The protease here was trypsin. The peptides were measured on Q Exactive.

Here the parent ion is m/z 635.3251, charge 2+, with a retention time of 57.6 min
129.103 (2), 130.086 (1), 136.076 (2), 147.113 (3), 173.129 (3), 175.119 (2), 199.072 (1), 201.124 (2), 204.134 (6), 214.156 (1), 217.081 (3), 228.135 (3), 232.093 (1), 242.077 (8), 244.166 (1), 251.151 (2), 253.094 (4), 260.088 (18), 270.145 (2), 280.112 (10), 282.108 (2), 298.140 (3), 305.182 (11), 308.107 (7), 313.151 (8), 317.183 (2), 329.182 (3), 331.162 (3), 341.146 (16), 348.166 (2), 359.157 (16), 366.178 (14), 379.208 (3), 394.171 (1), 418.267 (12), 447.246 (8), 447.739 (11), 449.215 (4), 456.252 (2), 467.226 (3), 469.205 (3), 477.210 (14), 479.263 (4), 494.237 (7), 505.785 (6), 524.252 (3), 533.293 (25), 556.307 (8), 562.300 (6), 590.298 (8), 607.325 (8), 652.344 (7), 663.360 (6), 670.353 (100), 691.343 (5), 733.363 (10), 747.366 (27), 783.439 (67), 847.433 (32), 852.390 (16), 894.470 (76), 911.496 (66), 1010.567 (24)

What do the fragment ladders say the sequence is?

A precursor at m/z 635.3251 with charge 2+ means a neutral mass of 1268.636 Da.

y ladder, read from the C-terminal end, beginning with water plus a proton (19.018):
y1 147.113: +128.095 = K
y2 204.134: +57.021 = G
y3 305.182: +101.048 = T
y4 418.267: +113.085 = L/I
y5 533.293: +115.026 = D
y6 670.353: +137.060 = H
y7 783.439: +113.086 = L/I
y8 911.496: +128.057 = Q
y9 1010.567: +99.071 = V
The whole peptide (MH+) lies 259.08 above the last y ion, matching an unassigned stretch

The b series is read from the N-terminus and starts from a proton (1.007):
b2 260.088: +259.081 = a gap, perhaps C(+57.02) + V, or M + Q
b3 359.157: +99.069 = V
b(n) 852.390: +493.233 = an unassigned stretch

Result: [gap 259.081]VQLHDLTGK, incomplete where a mass is shown. Each L may be isoleucine.

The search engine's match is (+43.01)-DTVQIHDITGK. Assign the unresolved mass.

Gap 259.081 -> (+43.01)-DT (259.080)
Its calculated mass is 1268.636 Da, and the precursor gives 1268.636.

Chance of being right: 0.85
Peak labels:
* 129.103 = y1-18
* 130.086 = y1-17
* 147.113 = y1
* 173.129 = TV-28 internal
* 201.124 = TV internal
* 204.134 = y2
* 228.135 = VQ internal
* 232.093 = a2
* 242.077 = b2-18
* 251.151 = IH internal
* 253.094 = HD internal
* 260.088 = b2
* 305.182 = y3
* 329.182 = TVQ internal
* 331.162 = a3
* 341.146 = b3-18
* 359.157 = b3
* 366.178 = IHD internal
* 379.208 = QIH internal
* 418.267 = y4
* 447.246 = y8-18^2
* 447.739 = y8-17^2
* 456.252 = y8^2
* 467.226 = HDIT internal
* 469.205 = b4-18
* 479.263 = IHDI internal
* 494.237 = QIHD internal
* 505.785 = y9^2
* 533.293 = y5
* 556.307 = y10^2
* 652.344 = y6-18
* 670.353 = y6
* 783.439 = y7
* 852.390 = b7
* 894.470 = y8-17
* 911.496 = y8
* 1010.567 = y9